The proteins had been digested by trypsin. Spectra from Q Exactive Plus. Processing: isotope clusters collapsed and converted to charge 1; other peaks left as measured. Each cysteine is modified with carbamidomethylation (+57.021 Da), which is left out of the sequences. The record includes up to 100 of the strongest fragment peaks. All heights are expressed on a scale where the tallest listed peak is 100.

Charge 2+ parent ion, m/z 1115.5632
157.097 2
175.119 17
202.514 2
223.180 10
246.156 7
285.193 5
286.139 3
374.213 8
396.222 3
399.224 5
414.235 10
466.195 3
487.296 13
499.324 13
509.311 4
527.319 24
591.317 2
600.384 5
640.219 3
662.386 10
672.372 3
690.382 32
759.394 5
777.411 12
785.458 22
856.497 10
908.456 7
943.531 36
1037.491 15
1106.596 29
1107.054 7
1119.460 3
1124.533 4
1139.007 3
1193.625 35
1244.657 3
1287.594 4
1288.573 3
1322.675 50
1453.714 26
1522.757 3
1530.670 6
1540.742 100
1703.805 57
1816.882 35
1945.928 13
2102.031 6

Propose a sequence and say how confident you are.
KGVELYSMESYSAGQLLQAR
ID confidence: 0.99
Runners-up: none found

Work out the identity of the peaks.
ion	m/z
y1	175.119
y2	246.156
y3	374.213
y4	487.296
y5	600.384
y7	785.458
y8	856.497
y9	943.531
y10	1106.596
y11	1193.625
y12	1322.675
y13	1453.714
y14	1540.742
y15	1703.805
y16	1816.882
y17	1945.928
y19	2102.031
b3	285.193
b4	414.235
b5	527.319
b6	690.382
b7	777.411
b8	908.456
b9	1037.491
b10	1124.533
b11	1287.594
b4-H2O	396.222
b5-H2O	509.311
b6-H2O	672.372
b7-H2O	759.394
a5	499.324
a6	662.386
precursor-NH3^2+	1107.054
int(GV)	157.097
int(GVE)	286.139
int(GVEL)	399.224

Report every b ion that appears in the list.
b3, b4, b5, b6, b7, b8, b9, b10 and b11.

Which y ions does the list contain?
y1, y2, y3, y4, y5, y7, y8, y9, y10, y11, y12, y13, y14, y15, y16, y17 and y19.

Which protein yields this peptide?
Putative Mg-chelatase subunit (NVIE_008220, A0A060HIB4), residues 218 to 237.

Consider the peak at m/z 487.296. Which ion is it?
That's y4 at m/z 487.296, in other words the last 4 residues (LQAR), charge 1+.